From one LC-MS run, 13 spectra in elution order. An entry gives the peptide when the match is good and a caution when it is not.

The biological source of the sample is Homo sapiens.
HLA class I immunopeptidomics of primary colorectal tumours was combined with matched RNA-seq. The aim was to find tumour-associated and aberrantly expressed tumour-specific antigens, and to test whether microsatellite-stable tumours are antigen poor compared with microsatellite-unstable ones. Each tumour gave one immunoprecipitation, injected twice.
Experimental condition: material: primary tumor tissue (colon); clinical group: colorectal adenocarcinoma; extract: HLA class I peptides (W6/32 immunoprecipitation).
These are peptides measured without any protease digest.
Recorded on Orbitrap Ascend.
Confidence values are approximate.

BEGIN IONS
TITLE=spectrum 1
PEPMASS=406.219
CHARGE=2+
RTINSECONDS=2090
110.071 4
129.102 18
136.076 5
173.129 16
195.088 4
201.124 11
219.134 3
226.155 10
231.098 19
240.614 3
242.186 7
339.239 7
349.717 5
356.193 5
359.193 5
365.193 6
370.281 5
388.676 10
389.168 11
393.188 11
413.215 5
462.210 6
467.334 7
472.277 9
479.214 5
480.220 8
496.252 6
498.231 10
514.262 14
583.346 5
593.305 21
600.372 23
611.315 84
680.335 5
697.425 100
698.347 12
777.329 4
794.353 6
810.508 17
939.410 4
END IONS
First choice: ISPTGHSL
Certainty: 0.99
Theoretical neutral mass: 810.4236 Da; Backbone bonds with an ion: 7 of 7
Peak labels:
y6	611.315
b6	593.305
a2	173.129
y5	514.262
y7	698.347
int(PTGH)	393.188
b2	201.124
int(PTGHS)	480.220
y5-H2O	496.252
y4	413.215
b7	680.335
y3	356.193
imm(H)	110.071
y2	219.134

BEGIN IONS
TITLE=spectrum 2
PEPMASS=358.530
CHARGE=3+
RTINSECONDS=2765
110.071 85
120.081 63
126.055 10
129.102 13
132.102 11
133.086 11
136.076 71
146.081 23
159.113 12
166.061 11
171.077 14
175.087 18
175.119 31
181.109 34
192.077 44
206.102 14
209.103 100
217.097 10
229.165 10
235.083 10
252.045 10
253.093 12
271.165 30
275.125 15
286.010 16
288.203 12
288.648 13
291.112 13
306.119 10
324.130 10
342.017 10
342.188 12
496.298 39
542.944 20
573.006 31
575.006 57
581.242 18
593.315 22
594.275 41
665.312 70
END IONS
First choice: no reliable match

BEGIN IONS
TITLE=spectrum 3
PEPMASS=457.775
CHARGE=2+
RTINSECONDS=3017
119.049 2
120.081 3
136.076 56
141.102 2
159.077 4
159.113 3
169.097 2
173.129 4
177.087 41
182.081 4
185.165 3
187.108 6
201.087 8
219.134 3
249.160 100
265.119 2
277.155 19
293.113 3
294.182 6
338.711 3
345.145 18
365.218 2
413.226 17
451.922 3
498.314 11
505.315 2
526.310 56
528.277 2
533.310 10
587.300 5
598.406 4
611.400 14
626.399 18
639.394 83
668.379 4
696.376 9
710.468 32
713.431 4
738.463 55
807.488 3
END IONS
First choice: no confident match

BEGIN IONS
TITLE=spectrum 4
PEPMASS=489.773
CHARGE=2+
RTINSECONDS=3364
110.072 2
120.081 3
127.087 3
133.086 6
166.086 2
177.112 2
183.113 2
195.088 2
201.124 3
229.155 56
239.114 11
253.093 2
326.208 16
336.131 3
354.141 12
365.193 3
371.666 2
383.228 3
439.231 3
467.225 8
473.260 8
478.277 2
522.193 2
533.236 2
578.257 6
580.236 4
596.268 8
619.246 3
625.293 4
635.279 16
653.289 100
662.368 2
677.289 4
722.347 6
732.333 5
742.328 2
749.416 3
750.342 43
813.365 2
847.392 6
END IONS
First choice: no confident match
Part of the spectrum fits: THDLEGPPL [z=2] - y2 229.155, b2 239.114, y3 326.208, b3 354.141, y4 383.228, b4 467.225, b5 596.268, b6 653.289, b7 750.342, b8 847.392

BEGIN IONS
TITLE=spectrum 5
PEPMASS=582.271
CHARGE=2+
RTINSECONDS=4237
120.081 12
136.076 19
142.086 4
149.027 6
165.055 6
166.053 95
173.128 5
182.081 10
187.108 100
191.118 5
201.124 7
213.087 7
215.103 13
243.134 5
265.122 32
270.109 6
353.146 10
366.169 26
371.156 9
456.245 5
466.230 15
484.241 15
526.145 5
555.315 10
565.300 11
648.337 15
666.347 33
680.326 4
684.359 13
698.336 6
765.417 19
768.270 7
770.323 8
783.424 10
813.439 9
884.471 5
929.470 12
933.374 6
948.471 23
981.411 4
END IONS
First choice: not identified

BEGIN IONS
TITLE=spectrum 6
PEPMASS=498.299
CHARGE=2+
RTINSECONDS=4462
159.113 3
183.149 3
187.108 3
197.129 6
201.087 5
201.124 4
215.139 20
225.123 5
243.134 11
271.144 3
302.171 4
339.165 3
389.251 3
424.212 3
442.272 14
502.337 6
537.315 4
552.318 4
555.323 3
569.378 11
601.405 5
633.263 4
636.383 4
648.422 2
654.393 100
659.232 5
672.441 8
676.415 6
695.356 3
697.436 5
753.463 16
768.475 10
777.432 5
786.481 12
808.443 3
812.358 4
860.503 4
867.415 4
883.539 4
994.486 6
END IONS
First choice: ELVPRVPSV
Certainty: 0.85
Alternatives: something else, 0.15
Theoretical neutral mass: 994.5811 Da; Backbone bonds with an ion: 3 of 8
Peak labels:
y6	654.393
a2	215.139
y7	753.463
b2	243.134
b6-H2O	676.415
int(VP)	197.129
b2-H2O	225.123
y3	302.171
b8-H2O	860.503
int(PRVPS)	537.315
y6-H2O	636.383
y2-H2O	187.108
Likely also present: LPNAVITRI [z=2] - y3 389.251, y4 502.337, y5 601.405, y6 672.441, y7 786.481, y8 883.539

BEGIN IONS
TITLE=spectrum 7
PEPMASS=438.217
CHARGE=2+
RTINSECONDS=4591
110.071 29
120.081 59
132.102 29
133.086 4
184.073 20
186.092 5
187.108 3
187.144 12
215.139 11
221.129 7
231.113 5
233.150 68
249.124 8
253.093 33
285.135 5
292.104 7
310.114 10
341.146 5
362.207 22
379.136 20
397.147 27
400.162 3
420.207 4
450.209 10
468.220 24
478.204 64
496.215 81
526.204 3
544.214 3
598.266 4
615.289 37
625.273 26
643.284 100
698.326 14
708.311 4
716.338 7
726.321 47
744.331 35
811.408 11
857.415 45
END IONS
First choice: HDGSVFTL
Certainty: 0.95
Theoretical neutral mass: 874.4185 Da; Backbone bonds with an ion: 6 of 7
Peak labels:
b6	643.284
b5	496.215
y2	233.150
b5-H2O	478.204
imm(F)	120.081
b7-H2O	726.321
a6	615.289
b7	744.331
b2	253.093
y1	132.102
imm(H)	110.071
b4	397.147
b6-H2O	625.273
a5	468.220
y3-H2O	362.207
b4-H2O	379.136
y2-H2O	215.139
b3	310.114
int(FT)	249.124
a7	716.338
b3-H2O	292.104
int(FT-CO)	221.129
int(FT-H2O)	231.113
int(SV)	187.108

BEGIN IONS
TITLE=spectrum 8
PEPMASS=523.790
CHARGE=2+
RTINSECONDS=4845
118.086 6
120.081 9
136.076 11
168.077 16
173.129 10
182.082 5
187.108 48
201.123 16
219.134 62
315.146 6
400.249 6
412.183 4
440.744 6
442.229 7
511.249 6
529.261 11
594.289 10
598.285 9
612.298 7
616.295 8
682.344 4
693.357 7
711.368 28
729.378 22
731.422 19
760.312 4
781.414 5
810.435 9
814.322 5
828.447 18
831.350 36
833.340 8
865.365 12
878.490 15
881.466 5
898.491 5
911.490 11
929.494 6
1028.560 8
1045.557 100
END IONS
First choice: SPSSAVSLVTV
Certainty: 0.98
Theoretical neutral mass: 1045.5655 Da; Backbone bonds with an ion: 5 of 10
Peak labels:
y2	219.134
b8-H2O	711.368
b8	729.378
b9	828.447
y2-H2O	201.123
b6	529.261
b10-H2O	911.490
b9-H2O	810.435
b7-H2O	598.285
b7	616.295
int(PSSAV)	442.229
b10	929.494
y1	118.086
b6-H2O	511.249
b5-H2O	412.183

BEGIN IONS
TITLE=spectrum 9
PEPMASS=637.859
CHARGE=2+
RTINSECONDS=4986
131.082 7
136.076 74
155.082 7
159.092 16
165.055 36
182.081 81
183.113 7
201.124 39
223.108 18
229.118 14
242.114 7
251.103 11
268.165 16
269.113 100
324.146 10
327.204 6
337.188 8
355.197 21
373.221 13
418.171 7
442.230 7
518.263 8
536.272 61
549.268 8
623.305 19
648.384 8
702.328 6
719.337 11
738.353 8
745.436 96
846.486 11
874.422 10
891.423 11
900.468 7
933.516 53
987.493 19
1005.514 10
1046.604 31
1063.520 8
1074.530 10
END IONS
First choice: EVISTPGVVARF
Certainty: 0.90
Theoretical neutral mass: 1273.7030 Da; Backbone bonds with an ion: 5 of 11
Peak labels:
y7	745.436
y9	933.516
a2	201.124
y10	1046.604
int(TPGV)	355.197
b2	229.118
y7++	373.221
y8	846.486
y6	648.384
int(GVVA)	327.204

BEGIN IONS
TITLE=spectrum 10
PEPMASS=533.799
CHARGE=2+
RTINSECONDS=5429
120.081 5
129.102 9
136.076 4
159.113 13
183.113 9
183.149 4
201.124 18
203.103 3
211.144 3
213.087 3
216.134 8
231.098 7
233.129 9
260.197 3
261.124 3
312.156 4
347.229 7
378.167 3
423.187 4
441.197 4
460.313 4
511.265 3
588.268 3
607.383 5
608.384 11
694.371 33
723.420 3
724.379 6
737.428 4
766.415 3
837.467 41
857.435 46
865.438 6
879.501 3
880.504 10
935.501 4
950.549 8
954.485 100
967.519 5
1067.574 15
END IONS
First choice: not identified

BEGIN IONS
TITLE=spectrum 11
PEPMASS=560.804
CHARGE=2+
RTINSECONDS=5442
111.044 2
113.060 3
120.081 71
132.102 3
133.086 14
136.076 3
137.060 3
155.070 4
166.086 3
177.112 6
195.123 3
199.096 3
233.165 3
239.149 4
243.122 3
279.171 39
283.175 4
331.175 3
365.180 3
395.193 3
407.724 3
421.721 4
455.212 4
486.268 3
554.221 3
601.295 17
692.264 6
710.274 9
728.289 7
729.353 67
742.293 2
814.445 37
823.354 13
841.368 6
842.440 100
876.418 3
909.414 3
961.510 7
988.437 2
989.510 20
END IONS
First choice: TRLDDQIFL
Certainty: 0.85
Alternatives: something else, 0.15
Theoretical neutral mass: 1119.5924 Da; Backbone bonds with an ion: 5 of 8
Peak labels:
b7	842.440
imm(F)	120.081
b6	729.353
y2	279.171
a7	814.445
b8	989.510
b5	601.295
a8	961.510
b7++	421.721
y1	132.102
b4	486.268
b6++	365.180
Likely also present: SHDDVSSIFL [z=2] - b5 554.221, b7 728.289, b8 841.368, b9 988.437

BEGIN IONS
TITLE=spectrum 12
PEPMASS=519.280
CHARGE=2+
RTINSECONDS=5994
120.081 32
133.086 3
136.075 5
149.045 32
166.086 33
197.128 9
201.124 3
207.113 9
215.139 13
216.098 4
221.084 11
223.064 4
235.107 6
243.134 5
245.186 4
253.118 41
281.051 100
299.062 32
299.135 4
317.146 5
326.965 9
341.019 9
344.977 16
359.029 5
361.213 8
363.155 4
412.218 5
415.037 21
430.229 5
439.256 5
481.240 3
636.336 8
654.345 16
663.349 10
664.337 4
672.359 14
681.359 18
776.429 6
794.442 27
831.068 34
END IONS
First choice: EIITNTLSF
Certainty: 0.90
Theoretical neutral mass: 1036.5441 Da; Backbone bonds with an ion: 4 of 8
Peak labels:
y2	253.118
y1	166.086
imm(F)	120.081
b6-H2O	654.345
b6	672.359
a2	215.139
y2-H2O	235.107
int(TNT)	317.146
b2	243.134
int(ITNT)	430.229
b4-H2O	439.256
int(TNT-H2O)	299.135
y6-H2O	664.337

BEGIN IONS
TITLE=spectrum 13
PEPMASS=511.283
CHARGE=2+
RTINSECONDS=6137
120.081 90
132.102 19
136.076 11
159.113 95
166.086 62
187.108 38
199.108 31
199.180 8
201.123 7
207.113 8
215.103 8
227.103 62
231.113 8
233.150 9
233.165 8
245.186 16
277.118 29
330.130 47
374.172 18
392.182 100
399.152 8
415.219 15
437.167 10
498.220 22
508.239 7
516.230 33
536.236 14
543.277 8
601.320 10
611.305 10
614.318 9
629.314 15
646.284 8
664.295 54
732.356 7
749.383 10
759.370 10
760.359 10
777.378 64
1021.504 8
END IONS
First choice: YASDVQLIL
Certainty: 0.70
Alternatives: SVDSFQIIL, 0.25
More than one peptide fits the precursor and some of the fragments.
Peak labels for the leading candidate:
b7	777.378
b6	664.295
y1	132.102
y2	245.186
b5	536.236
imm(Y)	136.076
b4	437.167
a7	749.383
b7-H2O	759.370
b7-NH3	760.359
a2	207.113
b6-H2O	646.284
a5	508.239